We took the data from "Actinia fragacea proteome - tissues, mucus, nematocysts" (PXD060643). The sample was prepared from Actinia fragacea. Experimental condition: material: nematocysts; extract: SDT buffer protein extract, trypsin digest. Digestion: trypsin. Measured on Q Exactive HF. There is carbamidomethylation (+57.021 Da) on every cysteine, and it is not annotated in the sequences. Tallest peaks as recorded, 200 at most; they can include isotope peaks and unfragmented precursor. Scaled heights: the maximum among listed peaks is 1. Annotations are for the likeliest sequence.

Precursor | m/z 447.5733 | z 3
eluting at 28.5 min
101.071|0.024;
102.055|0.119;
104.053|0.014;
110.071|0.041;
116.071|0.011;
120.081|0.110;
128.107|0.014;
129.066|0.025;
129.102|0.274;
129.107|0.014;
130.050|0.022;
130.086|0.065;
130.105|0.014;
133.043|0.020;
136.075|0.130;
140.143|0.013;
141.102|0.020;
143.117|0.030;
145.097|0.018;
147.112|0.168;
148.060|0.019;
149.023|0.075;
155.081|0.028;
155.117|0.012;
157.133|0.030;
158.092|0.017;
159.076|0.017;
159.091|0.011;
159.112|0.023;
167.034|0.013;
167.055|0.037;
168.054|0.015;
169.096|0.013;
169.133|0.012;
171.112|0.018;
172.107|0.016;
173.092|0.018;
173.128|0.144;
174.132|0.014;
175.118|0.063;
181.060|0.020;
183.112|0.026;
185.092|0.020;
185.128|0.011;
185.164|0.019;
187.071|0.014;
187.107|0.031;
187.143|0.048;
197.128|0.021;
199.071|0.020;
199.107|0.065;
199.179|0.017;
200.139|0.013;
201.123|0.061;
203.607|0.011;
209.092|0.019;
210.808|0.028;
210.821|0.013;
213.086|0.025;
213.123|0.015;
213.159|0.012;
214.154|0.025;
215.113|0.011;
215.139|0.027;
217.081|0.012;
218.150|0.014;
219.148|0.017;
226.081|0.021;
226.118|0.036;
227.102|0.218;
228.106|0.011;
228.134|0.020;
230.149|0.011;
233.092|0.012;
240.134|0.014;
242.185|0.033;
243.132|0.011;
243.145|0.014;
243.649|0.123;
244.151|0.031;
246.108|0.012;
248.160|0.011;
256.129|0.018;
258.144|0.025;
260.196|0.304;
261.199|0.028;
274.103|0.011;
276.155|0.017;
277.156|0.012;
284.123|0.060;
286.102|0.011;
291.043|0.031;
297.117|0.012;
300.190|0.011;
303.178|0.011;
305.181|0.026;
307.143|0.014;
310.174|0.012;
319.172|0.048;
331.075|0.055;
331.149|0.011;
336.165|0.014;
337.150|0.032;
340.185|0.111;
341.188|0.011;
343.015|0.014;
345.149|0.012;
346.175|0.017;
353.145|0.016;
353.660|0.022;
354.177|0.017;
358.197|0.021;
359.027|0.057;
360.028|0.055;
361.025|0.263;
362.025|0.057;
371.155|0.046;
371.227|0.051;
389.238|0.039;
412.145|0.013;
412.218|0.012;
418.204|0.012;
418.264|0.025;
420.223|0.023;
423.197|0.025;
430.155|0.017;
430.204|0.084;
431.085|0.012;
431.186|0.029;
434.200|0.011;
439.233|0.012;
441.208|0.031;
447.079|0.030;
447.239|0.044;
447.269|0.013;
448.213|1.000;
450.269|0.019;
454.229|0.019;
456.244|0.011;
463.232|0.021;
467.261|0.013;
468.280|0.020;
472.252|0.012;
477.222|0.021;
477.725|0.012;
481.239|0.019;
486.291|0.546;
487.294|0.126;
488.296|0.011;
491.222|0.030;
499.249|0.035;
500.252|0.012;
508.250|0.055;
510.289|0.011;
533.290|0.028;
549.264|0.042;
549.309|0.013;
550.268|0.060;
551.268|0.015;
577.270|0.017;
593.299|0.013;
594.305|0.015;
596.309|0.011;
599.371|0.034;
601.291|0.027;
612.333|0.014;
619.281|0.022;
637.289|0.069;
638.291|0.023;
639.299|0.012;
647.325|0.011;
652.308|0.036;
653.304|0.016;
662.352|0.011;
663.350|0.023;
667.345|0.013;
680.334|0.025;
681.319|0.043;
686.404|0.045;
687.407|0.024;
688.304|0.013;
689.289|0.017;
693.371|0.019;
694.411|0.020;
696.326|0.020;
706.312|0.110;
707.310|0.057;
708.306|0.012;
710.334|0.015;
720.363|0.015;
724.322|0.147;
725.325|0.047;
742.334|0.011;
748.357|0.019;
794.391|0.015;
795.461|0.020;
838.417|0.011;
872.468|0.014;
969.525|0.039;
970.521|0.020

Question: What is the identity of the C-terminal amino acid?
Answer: K, that is, lysine.

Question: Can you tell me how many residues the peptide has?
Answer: The peptide has 12 residues.

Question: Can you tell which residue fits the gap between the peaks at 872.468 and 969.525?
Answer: gap=97.057; residue=proline (P); residue mass=97.053

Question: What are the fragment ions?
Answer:
147.11 y1 +K
260.20 y2 +L
389.24 y3 +E
486.29 y4 +P
243.65 y4(2+)
599.37 y5 +L
300.19 y5(2+)
686.40 y6 +S
872.47 y8 +GE
969.53 y9 +P
549.31 y10(2+) +K
742.33 b7
129.10 y1-H2O
130.09 y1-NH3
242.19 y2-H2O
371.23 y3-H2O
468.28 y4-H2O
226.08 b2-H2O
354.18 b3-H2O
226.12 b4-H2O(2+)
508.25 b5-H2O
637.29 b6-H2O
724.32 b7-H2O
102.06 a1
274.10 internal-GES
284.12 internal-PGE
340.19 internal-LPE
371.16 internal-PGES
412.22 internal-KPGE
244.15 y4(2+)+i
261.20 y2+i
341.19 internal-LPE+i
487.29 y4+i
488.30 y4+2i
638.29 b6-H2O+i
639.30 b6-H2O+2i
687.41 y6+i
725.33 b7-H2O+i
970.52 y9+i

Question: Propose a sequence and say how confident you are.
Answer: ENKPGESLPELK
Confidence in the match: 99%
Competing matches: none